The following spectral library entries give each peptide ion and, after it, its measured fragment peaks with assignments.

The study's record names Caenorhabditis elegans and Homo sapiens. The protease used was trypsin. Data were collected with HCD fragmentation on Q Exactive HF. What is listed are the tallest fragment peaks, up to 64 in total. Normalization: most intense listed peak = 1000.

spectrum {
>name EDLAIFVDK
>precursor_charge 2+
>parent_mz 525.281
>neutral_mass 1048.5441
#MZ rel_int annotation
84.045 104 immonium E-H2O
84.081 133 immonium K-NH3
86.097 1000 immonium L/I
101.071 31
102.056 97 a1
110.072 65
120.081 211 immonium F
129.102 162 y1-H2O
130.087 84 y1-NH3
136.076 147
143.118 44
147.113 209 y1
155.081 35
157.133 49 int LA-CO
171.114 34
173.091 30
175.119 62
181.060 49
185.129 68 int LA
187.108 32
195.113 43
199.072 103
200.139 33
201.123 70
210.054 45
217.083 62 a2
219.149 58 int FV-CO
226.119 34
227.067 104 b2-H2O
233.128 35
233.164 43 int IF-CO
244.129 33 y2-H2O
245.076 138 b2
247.144 40 int FV
253.176 36
261.159 65 int IF
262.140 282 y2
278.113 46
294.145 53
312.155 91
321.203 145
332.197 75 int AIF
340.150 188 b3-H2O
357.213 28
358.164 33 b3
361.208 147 y3
362.169 42 int FVD
369.186 48
369.729 368
383.192 30
396.225 64
410.203 28
411.184 69 b4-H2O
493.275 33
495.290 35
508.277 221 y4
516.245 27
544.345 62
585.279 31
621.361 133 y5
641.399 277
692.399 115 y6
738.454 92
805.475 34 y7
}
Confidence: 0.99

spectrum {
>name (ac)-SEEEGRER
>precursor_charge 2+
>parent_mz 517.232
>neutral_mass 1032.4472
#MZ rel_int annotation
84.045 207 immonium E-H2O
84.082 147
86.097 91
101.071 143
102.055 714 a1
110.072 150
112.039 113
112.087 296 immonium R-NH3
120.081 108
129.066 121
129.103 250
130.050 350 b1
130.086 96
140.070 107
147.113 309
158.093 84 y1-NH3
171.112 77
175.119 1000 y1
184.108 157
185.092 148
195.077 73
199.072 135
201.123 168
212.103 122
213.087 162
217.080 85
218.150 182
231.098 128 a2
238.118 99
241.082 630 b2-H2O
245.075 90
259.094 327 b2
259.145 592 y4++
271.184 117
300.191 110
304.161 214 y2
315.201 124
316.206 257
323.668 329 y5++
353.144 75
379.181 104 y6-H2O++
388.134 117 b3
388.187 328 y6++
418.202 123
452.710 241 y7++
487.220 72
489.243 252
496.222 89
499.213 178
499.284 90
500.258 367 y4-NH3
508.226 875 precursor-H2O++
533.264 73
618.286 234
629.301 335 y5-NH3
715.317 86
733.313 174
740.330 85
758.347 214 y6-NH3
804.342 200
831.334 127
859.343 104 b7
877.354 172
887.381 96 y7-NH3
}
Confidence: 0.99

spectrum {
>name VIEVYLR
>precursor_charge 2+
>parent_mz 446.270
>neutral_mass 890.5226
#MZ rel_int annotation
70.066 87
72.081 405 immonium V
74.061 20
84.045 26 immonium E-H2O
84.081 57
86.097 1000 immonium L/I
88.040 33
102.056 50 immonium E
110.072 113
112.088 28 immonium R-NH3
120.081 145
129.102 73
130.087 46
136.076 125 immonium Y
141.103 26
143.118 31
147.113 76
155.082 19
157.134 228
158.093 41 y1-NH3
159.092 22
171.114 21
173.092 42
173.129 19
175.119 237 y1
183.077 20
183.113 44
185.128 71
185.165 556 a2
197.129 21
199.181 25
201.088 19
201.123 50 int EV-CO
213.160 125 b2
215.139 98 int IE-CO
229.118 50 int EV
243.134 79 int IE
249.160 26 int YL-CO
251.150 19
271.176 77 y2-NH3
277.156 22 int YL
288.204 40 y2
302.709 23
306.167 66
342.205 22 b3
345.226 25
360.029 38
362.709 18
392.184 30 int EVY
410.296 21
428.307 26
434.242 44 y3-NH3
451.267 69 y3
455.741 33
474.269 68
511.258 29
550.336 142 y4
611.325 54
661.373 43 y5-H2O
662.365 21
679.378 432 y5
724.420 22
792.464 72 y6
839.440 18
}
Confidence: 0.99